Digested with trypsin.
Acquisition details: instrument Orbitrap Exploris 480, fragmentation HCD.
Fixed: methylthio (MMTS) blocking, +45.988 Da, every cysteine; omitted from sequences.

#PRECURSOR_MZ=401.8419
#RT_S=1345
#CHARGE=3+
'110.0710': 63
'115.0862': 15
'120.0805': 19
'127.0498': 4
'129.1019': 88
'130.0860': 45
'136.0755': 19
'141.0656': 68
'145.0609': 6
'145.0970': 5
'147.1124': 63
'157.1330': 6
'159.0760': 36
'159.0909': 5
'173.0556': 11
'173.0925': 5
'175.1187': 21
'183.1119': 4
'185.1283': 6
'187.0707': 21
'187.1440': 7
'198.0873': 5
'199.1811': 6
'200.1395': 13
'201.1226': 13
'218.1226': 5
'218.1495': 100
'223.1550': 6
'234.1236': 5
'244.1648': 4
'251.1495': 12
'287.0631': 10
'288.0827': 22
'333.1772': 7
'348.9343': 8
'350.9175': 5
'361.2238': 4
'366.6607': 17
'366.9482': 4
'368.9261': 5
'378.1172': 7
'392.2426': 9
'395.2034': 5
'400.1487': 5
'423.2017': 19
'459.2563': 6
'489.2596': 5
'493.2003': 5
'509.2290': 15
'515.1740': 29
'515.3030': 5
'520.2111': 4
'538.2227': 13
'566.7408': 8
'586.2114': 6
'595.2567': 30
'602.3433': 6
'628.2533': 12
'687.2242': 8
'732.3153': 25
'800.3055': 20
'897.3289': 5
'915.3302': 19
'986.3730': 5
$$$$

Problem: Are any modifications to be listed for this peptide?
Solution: None to report.

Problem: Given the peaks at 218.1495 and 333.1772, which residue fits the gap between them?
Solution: The distance between the peaks is 115.0277, which fits the residue mass of aspartate (D), 115.0269.

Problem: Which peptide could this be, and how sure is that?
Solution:
* ADGDLHCLDAK	99%

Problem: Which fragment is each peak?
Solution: 147.1124 [y1], 218.1495 [y2], 333.1772 [y3], 595.2567 [y5], 732.3153 [y6], 366.6607 [y6²⁺], 423.2017 [y7²⁺], 509.2290 [y9²⁺], 566.7408 [y10²⁺], 187.0707 [b2], 986.3730 [b9], 129.1019 [y1-H2O], 130.0860 [y1-NH3], 200.1395 [y2-H2O], 201.1226 [y2-NH3], 159.0760 [a2], 145.0609 [DG-CO internal], 173.0556 [DG internal], 223.1550 [LH-CO internal], 251.1495 [LH internal], 287.0631 [HC internal], 288.0827 [DGD internal], 378.1172 [CLD internal], 400.1487 [LHC internal], 515.1740 [DLHC internal], 110.0710 [imm H]

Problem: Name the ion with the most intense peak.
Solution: mz=218.1495; ion=y2; description=the last 2 residues (AK), charge 1+